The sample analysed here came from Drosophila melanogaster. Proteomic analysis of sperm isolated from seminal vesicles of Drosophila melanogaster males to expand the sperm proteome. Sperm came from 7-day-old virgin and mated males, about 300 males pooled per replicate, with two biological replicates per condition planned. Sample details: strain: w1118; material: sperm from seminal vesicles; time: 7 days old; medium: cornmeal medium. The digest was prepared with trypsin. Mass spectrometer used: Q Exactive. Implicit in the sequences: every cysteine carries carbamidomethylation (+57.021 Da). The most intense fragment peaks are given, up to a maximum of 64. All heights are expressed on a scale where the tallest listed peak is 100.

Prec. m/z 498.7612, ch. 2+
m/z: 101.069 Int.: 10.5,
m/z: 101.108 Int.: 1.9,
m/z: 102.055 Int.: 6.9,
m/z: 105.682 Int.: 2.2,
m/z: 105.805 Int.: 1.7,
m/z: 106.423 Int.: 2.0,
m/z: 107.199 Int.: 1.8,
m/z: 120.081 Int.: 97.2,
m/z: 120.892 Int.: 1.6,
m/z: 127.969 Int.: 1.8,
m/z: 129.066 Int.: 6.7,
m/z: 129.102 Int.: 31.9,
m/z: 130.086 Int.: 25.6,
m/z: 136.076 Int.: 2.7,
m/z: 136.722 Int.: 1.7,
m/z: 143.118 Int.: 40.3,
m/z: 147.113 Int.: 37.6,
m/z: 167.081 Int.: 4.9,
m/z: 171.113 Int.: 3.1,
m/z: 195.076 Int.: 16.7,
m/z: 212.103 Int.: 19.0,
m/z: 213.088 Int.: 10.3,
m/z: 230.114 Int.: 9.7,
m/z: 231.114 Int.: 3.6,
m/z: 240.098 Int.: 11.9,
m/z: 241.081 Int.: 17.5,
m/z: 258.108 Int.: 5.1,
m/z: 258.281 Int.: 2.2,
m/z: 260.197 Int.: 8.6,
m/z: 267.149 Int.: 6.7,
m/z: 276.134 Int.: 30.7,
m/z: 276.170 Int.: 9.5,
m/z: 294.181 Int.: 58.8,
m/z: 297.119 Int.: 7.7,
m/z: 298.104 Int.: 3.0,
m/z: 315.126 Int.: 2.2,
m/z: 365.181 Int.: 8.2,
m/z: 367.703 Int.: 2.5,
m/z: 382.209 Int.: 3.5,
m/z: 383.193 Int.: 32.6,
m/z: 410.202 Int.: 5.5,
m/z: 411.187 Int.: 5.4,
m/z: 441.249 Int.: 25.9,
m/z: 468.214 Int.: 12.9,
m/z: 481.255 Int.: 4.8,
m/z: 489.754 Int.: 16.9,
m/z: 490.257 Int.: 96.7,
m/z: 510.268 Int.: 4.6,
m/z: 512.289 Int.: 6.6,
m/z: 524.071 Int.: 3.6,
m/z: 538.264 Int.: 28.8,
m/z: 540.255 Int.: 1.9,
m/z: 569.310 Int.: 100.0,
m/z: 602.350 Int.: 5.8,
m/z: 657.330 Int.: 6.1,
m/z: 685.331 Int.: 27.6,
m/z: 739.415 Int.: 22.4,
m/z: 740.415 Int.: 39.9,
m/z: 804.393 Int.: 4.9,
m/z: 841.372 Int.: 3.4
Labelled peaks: 147.113: y1 +K; 294.181: y2 +F; 441.249: y3 +F; 512.289: y4 +A; 569.310: y5 +G; 739.415: y7 +GI; 258.108: b2 +QE; 315.126: b3 +G; 129.102: y1-H2O; 130.086: y1-NH3; 276.170: y2-H2O; 240.098: b2-H2O; 241.081: b2-NH3; 297.119: b3-H2O; 298.104: b3-NH3; 410.202: b4-H2O; 411.187: b4-NH3; 468.214: b5-NH3; 538.264: b6-H2O; 685.331: b7-H2O; 101.069: a1; 230.114: a2; 489.754: prec-H2O++; 129.066: internal GA; 143.118: internal GI-CO; 171.113: internal GI; 276.134: internal GAF; 101.108: immonium K; 102.055: immonium E; 120.081: immonium F
Top hit: QEGIGAFFK - 99%
Elemental formula: C47H69N11O13
Calculated mass: 995.5076 Da
Bond coverage: 7 of 8
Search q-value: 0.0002
Protein's organism: Drosophila melanogaster
Order not fixed by the main ion series: Q1-E2